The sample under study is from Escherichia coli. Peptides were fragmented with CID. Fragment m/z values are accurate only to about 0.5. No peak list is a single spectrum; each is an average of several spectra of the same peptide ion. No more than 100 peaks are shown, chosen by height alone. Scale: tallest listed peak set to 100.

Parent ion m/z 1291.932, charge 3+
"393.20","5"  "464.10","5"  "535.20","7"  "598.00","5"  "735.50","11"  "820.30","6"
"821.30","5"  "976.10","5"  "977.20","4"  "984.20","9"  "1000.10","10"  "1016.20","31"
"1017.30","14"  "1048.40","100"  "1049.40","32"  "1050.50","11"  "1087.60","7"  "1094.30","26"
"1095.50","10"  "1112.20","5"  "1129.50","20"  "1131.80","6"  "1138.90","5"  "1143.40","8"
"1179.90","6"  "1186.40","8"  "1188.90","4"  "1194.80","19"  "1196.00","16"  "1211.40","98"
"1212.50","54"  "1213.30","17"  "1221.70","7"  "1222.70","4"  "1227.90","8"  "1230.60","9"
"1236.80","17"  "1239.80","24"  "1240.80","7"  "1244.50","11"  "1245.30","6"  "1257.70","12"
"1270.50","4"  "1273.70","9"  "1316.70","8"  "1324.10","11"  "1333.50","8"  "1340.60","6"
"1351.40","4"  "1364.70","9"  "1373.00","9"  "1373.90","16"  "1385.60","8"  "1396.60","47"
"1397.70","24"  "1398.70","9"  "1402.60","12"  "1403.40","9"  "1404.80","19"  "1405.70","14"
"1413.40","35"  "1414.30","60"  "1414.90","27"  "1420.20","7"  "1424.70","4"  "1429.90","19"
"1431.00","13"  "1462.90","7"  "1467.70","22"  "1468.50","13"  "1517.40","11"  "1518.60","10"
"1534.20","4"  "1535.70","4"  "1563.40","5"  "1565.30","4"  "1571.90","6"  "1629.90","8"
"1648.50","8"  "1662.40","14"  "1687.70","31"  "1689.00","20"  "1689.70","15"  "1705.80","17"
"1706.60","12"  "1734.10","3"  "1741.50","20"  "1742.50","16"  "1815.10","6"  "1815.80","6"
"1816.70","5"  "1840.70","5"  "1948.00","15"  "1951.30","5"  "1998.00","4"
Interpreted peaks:
y3+ 393.20
y4+ 464.10
y5+ 535.20
y7+ 735.50
y16++ 820.30
b10+ 1016.20
b10+ iso1 1017.30
y10+ 1048.40
y10+ iso1 1049.40
y21++ 1094.30
b11+ 1129.50
y22++ 1143.40
y11+ 1211.40
y11+ iso1 1212.50
b25-H2O++ 1230.60
y24++ 1236.80
b25++ 1239.80
b12+ 1244.50
b12+ iso1 1245.30
y27++ 1373.00
b14-NH3+ 1385.60
y13+ 1396.60
y13+ iso1 1397.70
b14+ 1402.60
b14+ iso1 1403.40
b28-H2O++ 1404.80
b28++ 1413.40
y28++ 1429.90
y14+ 1467.70
y14+ iso1 1468.50
y31++ 1571.90
b17+ 1687.70
b35++ 1741.50
Top candidate: AEVM[+15.9949]DVANAVLDGTDAVM[+15.9949]LSAETAAGQYPSETVAAM[+15.9949]AR, 90%
Chemical formula: C160H261N43O62S3
From protein: Pyruvate kinase II (pykA, P21599)
Order not fixed by the main ion series: A1-A7, N8-V10, G13-T14, D15-A16, M18-E22, T23-A24, G26-Q27, P29-E31, T32-V33, M36-R38